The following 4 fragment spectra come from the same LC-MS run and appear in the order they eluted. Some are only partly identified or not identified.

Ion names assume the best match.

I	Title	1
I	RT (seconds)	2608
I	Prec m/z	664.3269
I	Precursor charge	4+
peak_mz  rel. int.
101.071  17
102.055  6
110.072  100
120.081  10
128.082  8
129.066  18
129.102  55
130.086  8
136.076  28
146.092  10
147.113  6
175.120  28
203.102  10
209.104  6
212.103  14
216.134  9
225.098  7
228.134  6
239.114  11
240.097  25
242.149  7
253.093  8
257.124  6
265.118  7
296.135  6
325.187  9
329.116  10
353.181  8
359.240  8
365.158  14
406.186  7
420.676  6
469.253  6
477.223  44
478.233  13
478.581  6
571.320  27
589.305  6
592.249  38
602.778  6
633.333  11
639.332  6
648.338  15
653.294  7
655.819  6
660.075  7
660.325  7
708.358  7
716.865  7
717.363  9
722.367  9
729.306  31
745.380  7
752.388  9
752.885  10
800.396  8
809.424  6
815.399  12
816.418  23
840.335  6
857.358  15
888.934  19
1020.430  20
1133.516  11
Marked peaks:
- 175.120: y1+
- 406.186: y3+
- 477.223: y4+
- 239.114: y4++
- 592.249: y5+
- 729.306: y6+
- 365.158: y6++
- 1020.430: y8+
- 1133.516: y9+
- 602.778: y10++
- 257.124: b2+
- 840.335: y7-NH3+
- 420.676: y7-NH3++
- 240.097: b2-NH3+
- 353.181: b3-NH3+
- 648.338: b11-H2O++
- 716.865: b12-H2O++
- 717.363: b12-NH3++
- 752.388: b13-H2O++
- 809.424: b14-NH3++
- 101.071: a1+
- 660.075: precursor-NH3++++
- 203.102: int TT
- 209.104: int HA
- 225.098: int SH
- 242.149: int QL
- 253.093: int HD
- 296.135: int SHA
- 102.055: imm(E)
- 110.072: imm(H)
- 136.076: imm(Y)
- 660.325: precursor-NH3++++ isotope
- 752.885: b13-H2O++ isotope
Best match: QQLQTTRQELSHALYQHDAAC[Carbamidomethyl]R
Est. probability: 0.90
Other contenders: none close
Molecular formula: C110H176N38O37S
Species: Homo sapiens

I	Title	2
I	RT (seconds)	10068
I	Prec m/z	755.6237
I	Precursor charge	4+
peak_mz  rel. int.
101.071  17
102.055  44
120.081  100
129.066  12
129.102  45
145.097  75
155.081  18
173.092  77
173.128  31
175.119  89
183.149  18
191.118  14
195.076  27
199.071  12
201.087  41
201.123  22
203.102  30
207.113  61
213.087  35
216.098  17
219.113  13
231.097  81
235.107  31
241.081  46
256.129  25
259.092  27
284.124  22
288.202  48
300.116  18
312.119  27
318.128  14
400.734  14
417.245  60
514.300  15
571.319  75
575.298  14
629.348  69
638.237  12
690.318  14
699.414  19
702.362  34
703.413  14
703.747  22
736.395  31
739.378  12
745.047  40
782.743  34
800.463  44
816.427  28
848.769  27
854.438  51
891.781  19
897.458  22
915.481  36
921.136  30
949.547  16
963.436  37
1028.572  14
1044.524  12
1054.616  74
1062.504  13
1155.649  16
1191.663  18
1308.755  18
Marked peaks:
- 175.119: y1+
- 417.245: y3+
- 629.348: y11++
- 736.395: y13++
- 702.362: y18+++
- 745.047: y19+++
- 782.743: y20+++
- 816.427: y21+++
- 854.438: y22+++
- 897.458: y23+++
- 921.136: y24+++
- 259.092: b2+
- 1044.524: y18-NH3++
- 241.081: b2-H2O+
- 312.119: b3-H2O+
- 102.055: a1+
- 231.097: a2+
- 173.092: int EA-CO
- 173.128: int SL-CO
- 201.087: int EA
- 201.123: int SL
- 207.113: int SF-CO
- 216.098: int NT
- 235.107: int SF
- 101.071: imm(Q)
- 120.081: imm(F)
Best match: EEAENTLQSFRQDVDNASLARLDLER
Est. probability: 0.90
Other contenders: none close
Molecular formula: C125H203N39O48
Species: Homo sapiens

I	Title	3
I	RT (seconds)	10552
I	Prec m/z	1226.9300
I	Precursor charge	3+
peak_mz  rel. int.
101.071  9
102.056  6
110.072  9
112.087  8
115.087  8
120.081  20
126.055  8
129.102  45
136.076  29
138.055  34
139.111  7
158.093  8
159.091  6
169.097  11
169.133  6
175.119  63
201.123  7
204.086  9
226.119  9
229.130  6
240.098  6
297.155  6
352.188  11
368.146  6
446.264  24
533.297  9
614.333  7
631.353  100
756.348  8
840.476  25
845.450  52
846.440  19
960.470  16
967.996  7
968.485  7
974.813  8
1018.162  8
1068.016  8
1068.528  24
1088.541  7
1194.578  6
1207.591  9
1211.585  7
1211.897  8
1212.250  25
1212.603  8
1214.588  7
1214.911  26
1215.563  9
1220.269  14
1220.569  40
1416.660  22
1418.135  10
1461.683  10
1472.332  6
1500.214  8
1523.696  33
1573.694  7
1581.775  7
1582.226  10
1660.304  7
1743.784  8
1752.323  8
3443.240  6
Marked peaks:
- 175.119: y1+
- 446.264: y4+
- 631.353: y6+
- 845.450: y8+
- 960.470: y9+
- 1088.541: y10+
- 968.485: y17++
- 1068.528: y19++
- 1461.683: y25++
- 158.093: y1-NH3+
- 229.130: y2-NH3+
- 614.333: y6-NH3+
- 1582.226: y27-NH3++
- 102.056: a1+
- 101.071: imm(Q)
- 112.087: imm(R-NH3)
- 120.081: imm(F)
Best match: EKLQEEMLQREEAENTLQ[Deamidated]SFRQDVDNASLAR
Est. probability: 0.35
Other contenders: EKLQEEMLQREEAENTLQSFRQDVDNASLAR selected as M+1, 0.20; EKLQEEMLQREEAEN[Deamidated]TLQSFRQDVDNASLAR, 0.20; EKLQEEMLQ[Deamidated]REEAENTLQSFRQDVDNASLAR, 0.10
Species: Homo sapiens

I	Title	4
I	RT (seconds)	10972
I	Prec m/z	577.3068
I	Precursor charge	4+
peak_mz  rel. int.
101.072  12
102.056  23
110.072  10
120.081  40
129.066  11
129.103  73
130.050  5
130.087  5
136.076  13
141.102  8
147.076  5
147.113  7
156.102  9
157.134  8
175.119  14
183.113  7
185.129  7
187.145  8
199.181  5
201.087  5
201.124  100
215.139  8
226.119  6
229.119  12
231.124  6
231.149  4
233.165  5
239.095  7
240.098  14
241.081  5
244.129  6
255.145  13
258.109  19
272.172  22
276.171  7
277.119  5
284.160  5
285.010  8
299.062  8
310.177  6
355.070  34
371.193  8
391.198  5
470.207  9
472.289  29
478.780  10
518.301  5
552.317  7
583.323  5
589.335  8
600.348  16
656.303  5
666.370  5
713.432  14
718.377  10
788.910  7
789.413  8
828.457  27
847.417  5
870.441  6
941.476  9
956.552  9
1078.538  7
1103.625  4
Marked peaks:
- 147.113: y1+
- 310.177: y2+
- 470.207: y3+
- 656.303: y5+
- 870.441: y7+
- 941.476: y8+
- 1078.538: y9+
- 788.910: y14++
- 229.119: b2+
- 129.103: y1-H2O+
- 130.087: y1-NH3+
- 147.076: y2-NH3++
- 201.124: a2+
- 371.193: int ALAD
- 110.072: imm(H)
- 136.076: imm(Y)
- 789.413: y14++ isotope
Best match: DISSTLIALADKHATLSVC[Carbamidomethyl]YK
Est. probability: 0.90
Other contenders: none close
Molecular formula: C101H168N26O33S
Species: Homo sapiens
Likely also present: KLFEAEEQDLFKDIQSLPR [z=4] - y1+ 175.119, y2+ 272.172, y4+ 472.289, b4+ 518.301, b5+ 589.335, y5+ 600.348, y6+ 713.432, b6+ 718.377, y7+ 828.457, b7+ 847.417, y8+ 956.552, y9+ 1103.625

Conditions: Organism of origin: Homo sapiens. The study maps proteome changes in primary human peripheral blood mononuclear cells after inflammatory stimulation and after treatment of activated cells with the glucocorticoid dexamethasone. This dataset holds the nuclear protein fraction of stimulated, dexamethasone-treated cells from three donors, each split into four fractions and measured twice. Sample details: material: peripheral blood mononuclear cells; treatment: inflammatory stimulation plus dexamethasone; extract: nuclear proteins; method: Q Exactive LC-MS/MS. Proteolysis: trypsin. Peptides were fragmented with HCD.